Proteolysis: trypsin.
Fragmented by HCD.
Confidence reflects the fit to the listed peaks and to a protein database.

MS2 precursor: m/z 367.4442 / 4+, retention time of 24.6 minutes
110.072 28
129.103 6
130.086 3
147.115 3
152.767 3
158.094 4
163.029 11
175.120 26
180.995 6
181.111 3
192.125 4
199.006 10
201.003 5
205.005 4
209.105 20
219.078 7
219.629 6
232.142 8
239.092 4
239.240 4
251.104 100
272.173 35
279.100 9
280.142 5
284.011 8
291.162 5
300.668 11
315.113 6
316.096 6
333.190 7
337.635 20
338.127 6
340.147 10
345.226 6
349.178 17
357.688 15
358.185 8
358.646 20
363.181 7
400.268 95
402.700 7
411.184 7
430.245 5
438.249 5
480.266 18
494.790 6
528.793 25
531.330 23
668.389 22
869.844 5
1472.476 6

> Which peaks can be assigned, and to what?
y1 at 175.120 | y2 at 232.142 | y3 at 345.226 | y5 at 531.330 | y6 at 668.389 | y9^2 at 480.266 | y10^2 at 528.793 | b3 at 340.147 | b4 at 411.184 | y1-NH3 at 158.094 | int(AHA) at 280.142 | imm(H) at 110.072

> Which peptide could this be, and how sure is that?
{"MAHAPPGHHSVIGR": "99%"}

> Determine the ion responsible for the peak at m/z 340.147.
m/z 340.147 is labelled b3, which refers to the first 3 residues (MAH), charge 1+.

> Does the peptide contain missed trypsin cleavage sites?
Zero.

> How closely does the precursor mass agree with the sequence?
The calculated m/z equals 367.4413; accordingly, the error equals +7.9 ppm.